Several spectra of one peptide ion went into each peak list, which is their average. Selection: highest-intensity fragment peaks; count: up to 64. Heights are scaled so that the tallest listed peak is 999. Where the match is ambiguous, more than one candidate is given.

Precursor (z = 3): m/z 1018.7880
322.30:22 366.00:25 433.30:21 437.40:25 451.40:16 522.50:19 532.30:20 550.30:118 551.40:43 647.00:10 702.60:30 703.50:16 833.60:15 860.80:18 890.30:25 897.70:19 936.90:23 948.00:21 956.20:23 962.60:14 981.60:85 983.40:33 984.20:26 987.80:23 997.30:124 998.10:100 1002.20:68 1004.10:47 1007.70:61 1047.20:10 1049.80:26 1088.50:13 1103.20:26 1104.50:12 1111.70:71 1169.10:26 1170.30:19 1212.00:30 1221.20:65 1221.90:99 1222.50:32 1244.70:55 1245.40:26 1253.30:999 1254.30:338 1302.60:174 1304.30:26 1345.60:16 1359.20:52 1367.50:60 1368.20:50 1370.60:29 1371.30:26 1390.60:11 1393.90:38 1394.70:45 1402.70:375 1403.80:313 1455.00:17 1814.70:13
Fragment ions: 322.30 [b_3] | 532.30 [b_5-H2O] | 550.30 [b_5] | 551.40 [b_5 M+1] | 702.60 [y_6] | 703.50 [y_6 M+1] | 890.30 [y_15^2+] | 1111.70 [y_19^2+] | 1169.10 [y_20^2+] | 1245.40 [b_22^2+] | 1253.30 [y_22^2+] | 1402.70 [y_25^2+]
Candidate peptides:
#1 IHAEVPADESPEMTEGYEGFYHLASM[Oxidation]K (fair)
#2 IHAEVPADESPEM[Oxidation]TEGYEGFYHLASMK (speculative)
The fragments leave the site open.

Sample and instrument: Organism of origin: Escherichia coli. Fragment ions were generated by CID. Fragment tolerance: 0.5 m/z.